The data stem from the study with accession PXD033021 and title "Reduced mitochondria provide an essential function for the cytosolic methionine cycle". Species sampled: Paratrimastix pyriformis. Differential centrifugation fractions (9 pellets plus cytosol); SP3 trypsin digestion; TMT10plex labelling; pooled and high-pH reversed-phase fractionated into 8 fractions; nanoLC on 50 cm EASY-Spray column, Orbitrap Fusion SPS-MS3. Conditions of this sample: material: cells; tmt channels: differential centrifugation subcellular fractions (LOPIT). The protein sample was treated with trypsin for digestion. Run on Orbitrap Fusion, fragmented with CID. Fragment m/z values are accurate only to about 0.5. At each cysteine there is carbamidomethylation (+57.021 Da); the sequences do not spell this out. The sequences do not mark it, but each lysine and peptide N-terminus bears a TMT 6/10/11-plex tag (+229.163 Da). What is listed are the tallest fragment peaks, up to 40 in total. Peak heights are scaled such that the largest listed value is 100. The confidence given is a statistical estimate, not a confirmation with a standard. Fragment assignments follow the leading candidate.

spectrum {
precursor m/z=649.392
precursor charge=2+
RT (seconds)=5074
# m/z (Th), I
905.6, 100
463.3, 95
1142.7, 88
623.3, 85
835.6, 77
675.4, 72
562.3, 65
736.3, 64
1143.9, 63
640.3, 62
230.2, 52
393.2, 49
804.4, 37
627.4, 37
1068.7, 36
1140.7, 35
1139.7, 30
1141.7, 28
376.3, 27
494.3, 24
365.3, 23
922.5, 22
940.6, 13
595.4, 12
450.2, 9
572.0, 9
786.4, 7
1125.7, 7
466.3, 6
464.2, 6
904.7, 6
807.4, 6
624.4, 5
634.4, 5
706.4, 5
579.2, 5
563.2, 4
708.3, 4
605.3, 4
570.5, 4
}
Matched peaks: [(376.3, "y_1+ +K"), (463.3, "y_2+ +S"), (562.3, "y_3+ +V"), (675.4, "y_4+ +L"), (804.4, "y_5+ +E"), (905.6, "y_6+ +T"), (393.2, "b_1+ +Y"), (494.3, "b_2+ +T"), (623.3, "b_3+ +E"), (736.3, "b_4+ +L"), (835.6, "b_5+ +V"), (922.5, "b_6+ +S"), (786.4, "y_5-H2O+"), (605.3, "b_3-H2O+"), (365.3, "a_1+"), (466.3, "a_2+"), (595.4, "a_3+"), (708.3, "a_4+"), (807.4, "a_5+"), (640.3, "precursor-H2O++"), (464.2, "y_2+ isotope"), (563.2, "y_3+ isotope"), (624.4, "b_3+ isotope")]
Possible identities:
#1 YTELVSK (0.99)
Modified residues: only the fixed ones
Chemical formula: C54[13C]8H102N10[15N]2O17
Cleavages seen: 6 of 6
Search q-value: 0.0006
Protein's organism: Paratrimastix pyriformis
Precursor neutral mass: 1296.769 Da